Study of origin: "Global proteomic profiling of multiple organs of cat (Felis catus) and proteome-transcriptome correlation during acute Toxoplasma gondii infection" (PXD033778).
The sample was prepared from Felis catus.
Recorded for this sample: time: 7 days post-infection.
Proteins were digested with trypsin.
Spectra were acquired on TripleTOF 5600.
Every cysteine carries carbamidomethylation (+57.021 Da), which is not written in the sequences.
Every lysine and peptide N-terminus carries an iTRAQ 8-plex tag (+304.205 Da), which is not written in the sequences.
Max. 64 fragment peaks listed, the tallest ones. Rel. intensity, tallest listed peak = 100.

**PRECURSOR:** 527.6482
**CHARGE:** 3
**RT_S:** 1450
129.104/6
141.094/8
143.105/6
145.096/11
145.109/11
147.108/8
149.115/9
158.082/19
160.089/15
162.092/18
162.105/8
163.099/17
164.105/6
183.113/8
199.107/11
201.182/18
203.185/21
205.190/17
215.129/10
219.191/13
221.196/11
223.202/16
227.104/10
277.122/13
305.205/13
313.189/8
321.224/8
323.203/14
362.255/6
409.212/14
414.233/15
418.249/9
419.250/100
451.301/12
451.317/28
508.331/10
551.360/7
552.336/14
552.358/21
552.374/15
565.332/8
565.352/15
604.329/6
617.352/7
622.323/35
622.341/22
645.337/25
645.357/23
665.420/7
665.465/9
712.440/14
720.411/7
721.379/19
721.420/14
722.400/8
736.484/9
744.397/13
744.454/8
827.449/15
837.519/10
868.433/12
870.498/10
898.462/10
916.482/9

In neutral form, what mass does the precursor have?
Neutral mass = 3 × (m/z − 1.00728) = 1579.923 Da.

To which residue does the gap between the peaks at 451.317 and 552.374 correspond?
Subtraction gives 101.057, which matches the residue mass of threonine (T) (101.048).

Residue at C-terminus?
It is lysine (K).

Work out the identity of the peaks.
b1 (419.250), y1 (451.317), b3 (645.357), b5-H2O (827.449), y2 (552.374), y5 (837.519), y4 (736.484), a3 (617.352)

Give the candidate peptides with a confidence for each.
NPEVTAITK (confidence 0.99)